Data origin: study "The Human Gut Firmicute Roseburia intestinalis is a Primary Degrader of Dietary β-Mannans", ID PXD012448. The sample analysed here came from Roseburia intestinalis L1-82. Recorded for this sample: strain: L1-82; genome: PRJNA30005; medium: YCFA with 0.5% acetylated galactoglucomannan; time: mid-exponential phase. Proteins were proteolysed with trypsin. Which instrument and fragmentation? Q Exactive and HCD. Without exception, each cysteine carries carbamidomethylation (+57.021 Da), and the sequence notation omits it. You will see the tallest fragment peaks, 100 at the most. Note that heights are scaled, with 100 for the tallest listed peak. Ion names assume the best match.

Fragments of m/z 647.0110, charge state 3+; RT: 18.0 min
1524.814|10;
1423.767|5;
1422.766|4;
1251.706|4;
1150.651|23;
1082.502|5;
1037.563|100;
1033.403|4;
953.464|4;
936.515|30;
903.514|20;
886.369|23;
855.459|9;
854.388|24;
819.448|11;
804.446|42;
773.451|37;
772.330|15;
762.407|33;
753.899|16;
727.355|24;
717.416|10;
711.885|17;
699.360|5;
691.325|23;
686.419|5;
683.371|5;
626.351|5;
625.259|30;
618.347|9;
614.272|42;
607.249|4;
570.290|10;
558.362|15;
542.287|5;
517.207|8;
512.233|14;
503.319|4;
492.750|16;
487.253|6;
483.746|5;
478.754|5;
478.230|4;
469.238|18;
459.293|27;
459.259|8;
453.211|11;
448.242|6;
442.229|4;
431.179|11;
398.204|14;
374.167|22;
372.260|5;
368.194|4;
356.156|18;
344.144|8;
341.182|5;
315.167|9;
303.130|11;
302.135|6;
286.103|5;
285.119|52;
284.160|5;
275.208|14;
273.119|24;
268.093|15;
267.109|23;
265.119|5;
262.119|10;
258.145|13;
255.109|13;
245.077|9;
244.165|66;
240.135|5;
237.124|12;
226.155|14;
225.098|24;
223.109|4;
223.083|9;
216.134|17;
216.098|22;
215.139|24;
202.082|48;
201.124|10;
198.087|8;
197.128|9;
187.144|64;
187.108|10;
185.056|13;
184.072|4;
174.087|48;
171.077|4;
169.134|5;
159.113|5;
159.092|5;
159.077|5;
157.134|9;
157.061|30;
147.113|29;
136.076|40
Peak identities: imm. Y = 136.076; y1 = 147.113; TG internal = 159.077; VS-CO internal = 159.113; a2 = 174.087; b2-H2O = 184.072; b2-NH3 = 185.056; VS internal = 187.108; TI-CO internal = 187.144; TI-H2O internal = 197.128; NT-H2O internal = 198.087; b2 = 202.082; TI internal = 215.139; NT internal = 216.098; SK internal = 216.134; y2-H2O = 226.155; TY-CO internal = 237.124; y2 = 244.165; TGN-H2O internal = 255.109; TY internal = 265.119; TGN internal = 273.119; b3-H2O = 285.119; b3-NH3 = 286.103; b3 = 303.130; SQV internal = 315.167; y3 = 372.260; TGNT internal = 374.167; b4-H2O = 398.204; y4 = 459.293; YSQV internal = 478.230; y5 = 558.362; y11^2+ = 626.351; y12^2+ = 683.371; y6 = 686.419; y13^2+ = 711.885; y14-NH3^2+ = 753.899; y14^2+ = 762.407; y7 = 773.451; y8 = 936.515; y9 = 1037.563; y10 = 1150.651; y11 = 1251.706; y13 = 1422.766; y13 isotope = 1423.767
Top hit: NSTITGNTITYSQVSKPK - very strong, 99%
Elemental formula: C83H139N23O30 | Cleavages seen: 16 of 17 | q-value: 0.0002
Probable second peptide in the scan: HSVEGDFNM(+15.99)VSVDEVKK, 3+, precursor 645.98. Ions: b2 = 225.098; y2 = 275.208; b4 = 453.211; y4 = 503.319; y5 = 618.347; b6 = 625.259; y6 = 717.416; b7 = 772.330; y7 = 804.446; b8 = 886.369; y8 = 903.514; b9 = 1033.403